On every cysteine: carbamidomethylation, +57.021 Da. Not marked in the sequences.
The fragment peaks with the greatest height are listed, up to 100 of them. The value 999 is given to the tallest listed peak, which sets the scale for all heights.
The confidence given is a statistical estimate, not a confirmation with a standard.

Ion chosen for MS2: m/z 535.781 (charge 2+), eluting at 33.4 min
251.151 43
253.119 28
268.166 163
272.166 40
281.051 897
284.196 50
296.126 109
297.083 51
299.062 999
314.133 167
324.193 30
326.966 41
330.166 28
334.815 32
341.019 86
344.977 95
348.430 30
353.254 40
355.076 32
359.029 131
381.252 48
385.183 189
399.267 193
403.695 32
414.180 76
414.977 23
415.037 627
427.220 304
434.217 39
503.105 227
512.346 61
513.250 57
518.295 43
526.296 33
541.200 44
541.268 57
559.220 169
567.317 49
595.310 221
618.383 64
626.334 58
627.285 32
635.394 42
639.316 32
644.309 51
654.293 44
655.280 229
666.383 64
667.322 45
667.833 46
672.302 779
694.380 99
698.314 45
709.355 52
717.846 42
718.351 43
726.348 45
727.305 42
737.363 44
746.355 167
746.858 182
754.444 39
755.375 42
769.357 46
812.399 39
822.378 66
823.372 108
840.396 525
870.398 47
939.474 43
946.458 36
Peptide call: MNPSELPAVL (confidence 99%)
Mods: none
Chemical formula: C47H79N11O15S
Monoisotopic mass: 1069.5478 Da
Intensity explained: 34%
Cleavages seen: 5 of 9
Peptide ends: one end was not made by the enzyme
Order taken from the database: M1-E5
Peak identities: 672.302 b6, 840.396 b8, 427.220 internal PSEL, 655.280 b6-NH3, 595.310 internal PSELPA, 559.220 b5, 268.166 internal PAV, 823.372 b8-NH3, 822.378 b8-H2O, 512.346 y5, 644.309 a6, 284.196 y3-H2O, 381.252 y4-H2O, 769.357 b7, 654.293 b6-H2O, 939.474 b9, 812.399 a8, 330.166 internal SEL

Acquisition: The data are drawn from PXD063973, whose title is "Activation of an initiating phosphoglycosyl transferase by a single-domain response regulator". Sample organism: Myxococcus xanthus DK 1622. Digestion protease: trypsin. Mass spectrometer: Orbitrap Exploris 480. Fragmentation method: HCD.